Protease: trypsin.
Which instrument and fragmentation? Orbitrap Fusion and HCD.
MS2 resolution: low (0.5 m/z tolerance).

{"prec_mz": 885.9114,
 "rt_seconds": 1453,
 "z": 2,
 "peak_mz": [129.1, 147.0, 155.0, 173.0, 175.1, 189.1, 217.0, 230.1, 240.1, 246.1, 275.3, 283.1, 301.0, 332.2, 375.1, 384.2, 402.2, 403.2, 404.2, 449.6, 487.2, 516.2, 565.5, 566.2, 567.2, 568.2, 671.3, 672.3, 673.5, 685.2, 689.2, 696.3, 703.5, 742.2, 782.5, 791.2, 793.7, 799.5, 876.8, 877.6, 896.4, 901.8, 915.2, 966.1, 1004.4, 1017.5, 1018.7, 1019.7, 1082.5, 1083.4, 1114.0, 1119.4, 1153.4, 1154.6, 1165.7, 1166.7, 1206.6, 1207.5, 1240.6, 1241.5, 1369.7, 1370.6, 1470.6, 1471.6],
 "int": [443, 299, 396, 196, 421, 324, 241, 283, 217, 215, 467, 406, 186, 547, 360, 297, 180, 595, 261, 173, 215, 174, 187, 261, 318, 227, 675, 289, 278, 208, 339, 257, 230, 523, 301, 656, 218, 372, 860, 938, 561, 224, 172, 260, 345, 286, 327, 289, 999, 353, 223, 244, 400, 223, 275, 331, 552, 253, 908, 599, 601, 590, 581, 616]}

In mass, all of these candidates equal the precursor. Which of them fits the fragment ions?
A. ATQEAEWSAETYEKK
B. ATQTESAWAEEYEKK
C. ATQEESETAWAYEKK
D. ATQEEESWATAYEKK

Answer B: ATQTESAWAEEYEKK.

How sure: almost certain, 99%
Annotation: 147.0 y(1), 275.3 y(2), 567.2 y(4), 696.3 y(5), 896.4 y(7), 1082.5 y(8), 1153.4 y(9), 1240.6 y(10), 1369.7 y(11), 685.2 y(11) 2+, 1470.6 y(12), 173.0 b(2), 301.0 b(3), 402.2 b(4), 689.2 b(7), 129.1 y(1)-H2O, 155.0 b(2)-H2O, 283.1 b(3)-H2O, 384.2 b(4)-H2O, 671.3 b(7)-H2O, 876.8 precursor-H2O 2+, 1083.4 y(8) isotope, 1154.6 y(9) isotope, 1241.5 y(10) isotope, 1370.6 y(11) isotope, 1471.6 y(12) isotope